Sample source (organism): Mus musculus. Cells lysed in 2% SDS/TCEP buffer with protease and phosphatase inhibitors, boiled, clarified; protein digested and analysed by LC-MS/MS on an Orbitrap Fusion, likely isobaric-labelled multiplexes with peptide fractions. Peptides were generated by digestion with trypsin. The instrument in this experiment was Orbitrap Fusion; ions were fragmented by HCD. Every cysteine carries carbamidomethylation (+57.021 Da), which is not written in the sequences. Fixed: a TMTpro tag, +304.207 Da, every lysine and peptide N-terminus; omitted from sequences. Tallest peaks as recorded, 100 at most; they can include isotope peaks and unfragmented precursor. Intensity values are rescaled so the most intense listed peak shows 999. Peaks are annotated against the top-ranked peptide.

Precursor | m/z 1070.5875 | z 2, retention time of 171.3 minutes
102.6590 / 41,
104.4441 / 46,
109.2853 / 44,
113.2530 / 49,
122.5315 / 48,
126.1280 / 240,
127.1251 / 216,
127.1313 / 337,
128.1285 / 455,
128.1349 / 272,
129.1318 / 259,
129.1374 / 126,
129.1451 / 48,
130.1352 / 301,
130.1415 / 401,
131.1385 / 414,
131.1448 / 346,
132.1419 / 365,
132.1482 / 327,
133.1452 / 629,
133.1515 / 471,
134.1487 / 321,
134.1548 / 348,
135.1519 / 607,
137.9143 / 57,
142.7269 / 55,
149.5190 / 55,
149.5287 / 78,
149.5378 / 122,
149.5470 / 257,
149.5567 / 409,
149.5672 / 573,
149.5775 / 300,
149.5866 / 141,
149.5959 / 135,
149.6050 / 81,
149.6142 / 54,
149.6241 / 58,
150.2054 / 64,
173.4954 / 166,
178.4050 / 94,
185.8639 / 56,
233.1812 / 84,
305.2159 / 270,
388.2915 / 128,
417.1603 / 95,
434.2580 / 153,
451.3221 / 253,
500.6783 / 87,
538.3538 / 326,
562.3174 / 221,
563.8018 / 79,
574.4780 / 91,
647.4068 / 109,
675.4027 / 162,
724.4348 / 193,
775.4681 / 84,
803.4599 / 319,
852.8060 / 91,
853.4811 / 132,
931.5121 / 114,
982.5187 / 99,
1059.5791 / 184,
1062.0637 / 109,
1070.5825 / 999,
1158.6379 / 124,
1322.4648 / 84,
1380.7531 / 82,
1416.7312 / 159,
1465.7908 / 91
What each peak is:
- tag reporter, 126.1280
- tag reporter, 127.1251
- tag reporter, 127.1313
- tag reporter, 128.1285
- tag reporter, 128.1349
- tag reporter, 129.1318
- tag reporter, 129.1374
- tag reporter, 129.1451
- tag reporter, 130.1352
- tag reporter, 130.1415
- tag reporter, 131.1385
- tag reporter, 131.1448
- tag reporter, 132.1419
- tag reporter, 132.1482
- tag reporter, 133.1452
- tag reporter, 133.1515
- tag reporter, 134.1487
- tag reporter, 134.1548
- tag reporter, 135.1519
- whole tag, 305.2159
- b1, 434.2580
- y1, 451.3221
- y2, 538.3538
- b2, 562.3174
- a3, 647.4068
- b3, 675.4027
- y3, 724.4348
- a4, 775.4681
- b4, 803.4599
- y4, 853.4811
- b5, 931.5121
- y5, 982.5187
- b6, 1059.5791
- parent-NH3^2, 1062.0637
- parent^2, 1070.5825
- b7, 1158.6379
- b9, 1416.7312
Best match: EQLQQQVEEWSK
Match probability: 90%
Error: +6.9 ppm | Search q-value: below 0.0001 | Protein's organism: Mus musculus | Stretches of unproven order: none